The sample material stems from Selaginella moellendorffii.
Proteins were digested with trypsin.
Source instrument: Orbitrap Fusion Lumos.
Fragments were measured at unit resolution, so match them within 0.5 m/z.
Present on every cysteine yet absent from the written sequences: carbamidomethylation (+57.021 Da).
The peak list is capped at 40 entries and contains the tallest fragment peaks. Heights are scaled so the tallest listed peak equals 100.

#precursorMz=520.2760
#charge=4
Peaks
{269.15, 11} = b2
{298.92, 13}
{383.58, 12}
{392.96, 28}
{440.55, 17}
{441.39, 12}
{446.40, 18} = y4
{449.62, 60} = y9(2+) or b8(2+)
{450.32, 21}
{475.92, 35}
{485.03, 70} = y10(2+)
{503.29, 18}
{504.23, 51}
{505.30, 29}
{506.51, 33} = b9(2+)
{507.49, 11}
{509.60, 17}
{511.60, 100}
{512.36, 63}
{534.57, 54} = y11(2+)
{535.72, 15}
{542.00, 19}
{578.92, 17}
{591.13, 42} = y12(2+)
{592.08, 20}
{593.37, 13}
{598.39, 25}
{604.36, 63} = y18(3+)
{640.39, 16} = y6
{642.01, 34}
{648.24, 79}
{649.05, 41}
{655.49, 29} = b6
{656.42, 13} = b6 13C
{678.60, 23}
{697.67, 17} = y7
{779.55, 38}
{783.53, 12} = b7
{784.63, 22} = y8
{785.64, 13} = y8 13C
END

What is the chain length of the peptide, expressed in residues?
20 residues.

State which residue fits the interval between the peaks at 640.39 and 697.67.
Subtraction gives 57.28, which matches the residue mass of glycine (G) (57.02).

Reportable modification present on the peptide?
No modifications to list.

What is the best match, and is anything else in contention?
  HMGLTDKDIVALSGGHTLGR (prob. 0.99)